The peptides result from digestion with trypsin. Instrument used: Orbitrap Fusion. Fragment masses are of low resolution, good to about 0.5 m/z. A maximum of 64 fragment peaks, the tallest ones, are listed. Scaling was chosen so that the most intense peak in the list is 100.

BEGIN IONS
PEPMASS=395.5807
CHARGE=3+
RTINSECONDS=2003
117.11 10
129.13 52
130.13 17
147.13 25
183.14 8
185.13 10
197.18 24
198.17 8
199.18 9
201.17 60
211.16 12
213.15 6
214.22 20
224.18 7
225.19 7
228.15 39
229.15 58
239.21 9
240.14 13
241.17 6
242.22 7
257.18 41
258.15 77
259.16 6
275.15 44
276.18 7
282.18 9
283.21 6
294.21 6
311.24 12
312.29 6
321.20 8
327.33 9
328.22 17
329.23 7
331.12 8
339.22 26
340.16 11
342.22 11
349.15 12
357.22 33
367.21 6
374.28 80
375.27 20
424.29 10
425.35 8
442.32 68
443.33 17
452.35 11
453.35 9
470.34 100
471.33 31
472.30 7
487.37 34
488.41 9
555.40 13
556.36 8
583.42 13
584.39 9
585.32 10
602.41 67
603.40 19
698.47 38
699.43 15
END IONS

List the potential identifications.
KIDLLDIVQK - 0.99

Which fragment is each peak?
147.13 (y1) | 275.15 (y2) | 374.28 (y3) | 487.37 (y4) | 602.41 (y5) | 242.22 (b2) | 357.22 (b3) | 470.34 (b4) | 583.42 (b5) | 698.47 (b6) | 129.13 (y1-H2O) | 257.18 (y2-H2O) | 585.32 (y5-NH3) | 224.18 (b2-H2O) | 339.22 (b3-H2O) | 452.35 (b4-H2O) | 214.22 (a2) | 375.27 (y3+i) | 471.33 (b4+i) | 488.41 (y4+i) | 603.40 (y5+i) | 699.43 (b6+i)

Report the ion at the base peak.
mz=470.34; ion=b4; description=the first 4 residues (KIDL), charge 1+

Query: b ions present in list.
b2, b3, b4, b5 and b6.

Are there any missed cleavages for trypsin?
1: after K1.

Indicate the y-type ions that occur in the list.
y1, y2, y3, y4 and y5.